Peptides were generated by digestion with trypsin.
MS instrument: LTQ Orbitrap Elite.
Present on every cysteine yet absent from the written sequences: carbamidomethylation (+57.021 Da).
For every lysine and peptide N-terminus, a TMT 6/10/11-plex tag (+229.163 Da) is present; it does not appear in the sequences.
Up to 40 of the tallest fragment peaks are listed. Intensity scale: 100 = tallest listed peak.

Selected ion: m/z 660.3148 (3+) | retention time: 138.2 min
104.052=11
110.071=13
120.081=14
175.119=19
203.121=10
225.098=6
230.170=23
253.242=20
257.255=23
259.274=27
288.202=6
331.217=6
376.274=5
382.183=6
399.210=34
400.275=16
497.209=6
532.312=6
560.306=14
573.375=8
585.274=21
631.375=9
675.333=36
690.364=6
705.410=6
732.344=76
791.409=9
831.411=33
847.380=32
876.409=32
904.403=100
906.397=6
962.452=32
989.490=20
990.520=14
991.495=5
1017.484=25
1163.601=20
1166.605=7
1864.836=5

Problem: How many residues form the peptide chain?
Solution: The peptide has 16 residues.

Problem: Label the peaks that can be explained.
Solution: 904.40 b7; 675.33 b4; 399.21 y3; 831.41 y7; 962.45 y8; 876.41 a7; 847.38 b6; 1017.48 b8; 230.17 whole tag; 585.27 y5; 989.49 a8; 175.12 y1; 400.28 b2; 120.08 immonium F; 560.31 b3; 110.07 immonium H; 104.05 immonium M; 382.18 y3-NH3; 497.21 y4-NH3; 532.31 a3; 225.10 HS internal

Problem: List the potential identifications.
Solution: GLCDGN(+0.98)GIMVFADHSR (95%)

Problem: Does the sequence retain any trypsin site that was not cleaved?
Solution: No missed cleavages.

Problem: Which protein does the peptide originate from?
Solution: MORN repeat-containing protein 4 (MGAL_10B035086, A0A8B6GRF6), residues 44 to 59.

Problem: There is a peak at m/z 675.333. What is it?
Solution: Peak m/z 675.333 -> b4: the first 4 residues (GLCD), charge 1+.